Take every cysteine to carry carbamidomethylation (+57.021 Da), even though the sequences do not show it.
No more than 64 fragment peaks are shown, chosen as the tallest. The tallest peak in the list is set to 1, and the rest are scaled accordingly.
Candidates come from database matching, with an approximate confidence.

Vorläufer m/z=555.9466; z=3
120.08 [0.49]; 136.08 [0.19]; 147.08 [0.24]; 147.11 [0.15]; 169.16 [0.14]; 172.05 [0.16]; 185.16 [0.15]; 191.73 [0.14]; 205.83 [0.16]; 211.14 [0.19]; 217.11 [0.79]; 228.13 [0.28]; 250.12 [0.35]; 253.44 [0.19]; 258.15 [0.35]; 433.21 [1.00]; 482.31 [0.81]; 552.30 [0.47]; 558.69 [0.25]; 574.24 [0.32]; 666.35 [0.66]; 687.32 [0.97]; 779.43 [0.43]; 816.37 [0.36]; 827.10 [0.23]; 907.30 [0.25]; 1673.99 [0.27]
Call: LPVMMDEALNYLEK
Confidence: confident
Runners-up: n/a
Mods: none
Explained intensity: 41%
From protein: Dolichyl-phosphate beta-glucosyltransferase (Alg5, Q9DB25)
Taxon: Mus musculus
Ions assigned: 687.32 (b6), 666.35 (y5), 552.30 (y4), 779.43 (y6), 816.37 (b7), 258.15 (y2-H2O), 574.24 (int. PVMMD), 211.14 (b2), 136.08 (immonium Y), 147.11 (y1)

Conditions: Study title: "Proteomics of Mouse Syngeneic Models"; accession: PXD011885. Taxon: Mus musculus. The digestion used trypsin. Instrument = Q Exactive; fragmentation = HCD.